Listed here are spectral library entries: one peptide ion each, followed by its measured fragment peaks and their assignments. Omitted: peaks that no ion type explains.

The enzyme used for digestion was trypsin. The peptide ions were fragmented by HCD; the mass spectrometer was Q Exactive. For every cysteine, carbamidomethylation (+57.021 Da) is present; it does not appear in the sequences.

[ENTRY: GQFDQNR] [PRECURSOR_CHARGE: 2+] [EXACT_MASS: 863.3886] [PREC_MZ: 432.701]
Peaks
84.045, 17 [Q-NH3 immonium]; 101.071, 15 [Q immonium]; 112.087, 8 [R-NH3 immonium]; 120.081, 21 [F immonium]; 158.091, 11 [a2]
169.060, 70 [b2-NH3]; 175.118, 51 [y1]; 186.086, 84 [b2]; 289.161, 15 [y2]; 340.159, 4 [y5^2]
395.183, 10 [y6-H2O^2]; 400.191, 10 [y3-NH3]; 417.218, 41 [y3]; 515.220, 4 [y4-NH3]; 532.240, 40 [y4]
679.311, 100 [y5]
Probability correct: 0.99